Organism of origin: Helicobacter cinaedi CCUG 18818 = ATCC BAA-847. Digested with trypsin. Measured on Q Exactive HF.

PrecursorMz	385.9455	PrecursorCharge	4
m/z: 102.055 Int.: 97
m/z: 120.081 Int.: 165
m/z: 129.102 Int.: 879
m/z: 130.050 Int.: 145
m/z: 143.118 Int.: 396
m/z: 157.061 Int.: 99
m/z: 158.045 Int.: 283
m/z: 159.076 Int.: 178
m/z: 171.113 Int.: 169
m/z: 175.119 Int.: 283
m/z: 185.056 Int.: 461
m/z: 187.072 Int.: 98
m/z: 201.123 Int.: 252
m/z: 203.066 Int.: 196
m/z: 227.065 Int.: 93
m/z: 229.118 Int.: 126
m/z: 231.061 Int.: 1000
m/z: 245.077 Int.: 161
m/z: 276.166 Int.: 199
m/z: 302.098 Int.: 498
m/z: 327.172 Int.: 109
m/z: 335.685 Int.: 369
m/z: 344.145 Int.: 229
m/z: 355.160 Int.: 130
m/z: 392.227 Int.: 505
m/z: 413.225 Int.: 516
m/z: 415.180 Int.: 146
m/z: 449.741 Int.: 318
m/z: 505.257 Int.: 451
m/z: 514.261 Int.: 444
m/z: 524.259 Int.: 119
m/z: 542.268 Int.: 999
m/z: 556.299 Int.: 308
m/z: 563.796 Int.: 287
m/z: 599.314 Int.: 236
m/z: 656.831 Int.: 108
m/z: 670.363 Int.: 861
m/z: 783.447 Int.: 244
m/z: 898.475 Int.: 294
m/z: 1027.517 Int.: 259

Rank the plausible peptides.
{"IN[Deamidated]DAVEDIKEHTR": "good, 95%"}

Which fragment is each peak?
mz,ion
102.06,Imm-E
143.12,int. AV-CO
159.08,int. DA-CO
171.11,int. AV
175.12,y1
187.07,int. DA
201.12,a2
203.07,int. N[Deamidated]D-CO
227.07,int. ED-H2O
229.12,b2
231.06,int. N[Deamidated]D
245.08,int. ED
276.17,y2
302.10,int. N[Deamidated]DA
327.17,y5-NH3²⁺
335.69,y5²⁺
344.15,b3
392.23,y6²⁺
413.23,y3
415.18,b4
449.74,y7²⁺
505.26,y8-H2O²⁺
514.26,p³⁺
524.26,y4-H2O
542.27,y4
563.80,y9²⁺
599.31,y10²⁺
656.83,y11²⁺
670.36,y5
783.45,y6
898.48,y7
1027.52,y8

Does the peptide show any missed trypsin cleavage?
1 missed: after K9.

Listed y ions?
y1, y2, y3, y4, y5, y6, y7, y8, y9, y10 and y11.

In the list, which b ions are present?
b2, b3 and b4.

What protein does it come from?
Methyl-accepting chemotaxis protein (HCBAA847_1823, A0AAI8QHS2), residues 396 to 408 (shared; other genes: 1).